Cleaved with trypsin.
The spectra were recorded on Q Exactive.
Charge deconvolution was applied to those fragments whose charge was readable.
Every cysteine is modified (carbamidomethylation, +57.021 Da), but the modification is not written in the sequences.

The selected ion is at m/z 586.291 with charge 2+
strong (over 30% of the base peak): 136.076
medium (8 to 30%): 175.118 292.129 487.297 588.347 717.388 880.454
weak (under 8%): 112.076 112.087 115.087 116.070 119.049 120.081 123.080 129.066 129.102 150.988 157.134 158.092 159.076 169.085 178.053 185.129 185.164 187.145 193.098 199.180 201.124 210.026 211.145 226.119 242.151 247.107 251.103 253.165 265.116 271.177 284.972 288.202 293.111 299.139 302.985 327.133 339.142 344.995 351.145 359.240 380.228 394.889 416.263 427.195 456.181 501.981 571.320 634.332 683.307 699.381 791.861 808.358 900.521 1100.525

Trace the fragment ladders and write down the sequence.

The precursor has m/z 586.291 and charge 2+, which gives a neutral mass of 1170.567 Da.

The y ions, taken from the C-terminus, build up from water plus a proton (19.018):
y1 175.118: +156.100 = R
y2 288.202: +113.084 = L/I
y3 359.240: +71.038 = A
y4 416.263: +57.023 = G
y5 487.297: +71.034 = A
y6 588.347: +101.050 = T
y7 717.388: +129.041 = E
y8 880.454: +163.066 = Y
y10 1100.525: +220.071 = a gap, perhaps G + Y
Subtract the last y ion from the whole peptide (MH+): 71.05 = A

From the N-terminus, the b series, with one proton (1.007) as its origin:
b(n) 129.066: +128.059 = a gap, perhaps Q, or A + G
b(n) 292.129: +163.063 = Y

Between the cleavages of b 129.066 and y 1100.525, by the precursor mass: 57.01 = G

The match is the peptide AGYYETAGALR. Its calculated mass is 1170.567 Da. The steps do not tell L from I, so the letters chosen there are not shown by the ladders.

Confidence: 0.99
Annotation: 112.087 is R-NH3 immonium; 129.066 is b2+; 136.076 is Y immonium; 157.134 is int AL-CO; 158.092 is y1-NH3+; 175.118 is y1+; 185.129 is int AL; 242.151 is int GAL; 265.116 is int YE-CO; 271.177 is y2-NH3+; 288.202 is y2+; 292.129 is b3+; 293.111 is int YE; 299.139 is int YY-CO; 327.133 is int YY; 359.240 is y3+; 416.263 is y4+; 487.297 is y5+; 571.320 is y6-NH3+; 588.347 is y6+; 699.381 is y7-H2O+; 717.388 is y7+; 880.454 is y8+; 1100.525 is y10+